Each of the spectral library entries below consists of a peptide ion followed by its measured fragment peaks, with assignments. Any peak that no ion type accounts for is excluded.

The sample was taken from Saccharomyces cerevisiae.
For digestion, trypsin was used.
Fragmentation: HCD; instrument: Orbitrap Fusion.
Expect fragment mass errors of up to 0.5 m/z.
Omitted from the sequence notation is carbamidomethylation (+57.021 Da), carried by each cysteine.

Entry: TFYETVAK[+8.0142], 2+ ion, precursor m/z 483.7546
120.12  18% [immonium F];
136.03  12% [immonium Y];
155.12  6% [y1];
221.09  100% [a2];
226.14  10% [y2];
249.09  13% [b2];
325.21  6% [y3];
394.13  7% [b3-H2O];
395.05  2% [b3-H2O isotope];
426.28  10% [y4];
474.55  16% [precursor-H2O(2+)];
537.24  3% [y5-H2O];
555.31  11% [y5];
700.38  2% [y6-H2O];
718.39  47% [y6];
719.35  21% [y6 isotope];
865.41  5% [y7];
866.36  2% [y7 isotope]
Conf.: 99%

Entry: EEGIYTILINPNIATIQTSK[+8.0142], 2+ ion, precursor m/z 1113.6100
136.03  22% [immonium Y];
241.08  13% [b2-H2O];
242.11  12% [y2];
298.04  13% [b3-H2O];
316.11  40% [b3];
325.15  11% [y3-H2O];
343.14  22% [y3];
401.18  30% [a4];
411.12  34% [b4-H2O];
429.17  24% [b4];
453.19  12% [y4-H2O];
454.23  14% [y4-NH3];
471.29  33% [y4];
564.26  19% [a5];
584.30  19% [y5];
592.29  14% [b5];
665.29  12% [a6];
675.27  35% [b6-H2O];
676.24  15% [b6-H2O isotope];
685.36  25% [y6];
686.29  13% [y6 isotope];
693.25  21% [b6];
738.39  12% [y7-H2O];
756.38  39% [y7];
757.35  20% [y7 isotope];
778.38  15% [a7];
788.34  35% [b7-H2O];
806.32  21% [b7];
807.31  12% [b7 isotope];
891.53  12% [a8];
901.51  24% [b8-H2O];
902.40  15% [b8-H2O isotope];
919.50  18% [b8];
920.41  11% [b8 isotope];
1080.60  100% [y10];
1081.56  70% [y10 isotope];
1194.58  28% [y11];
1195.65  20% [y11 isotope]
Conf.: 99%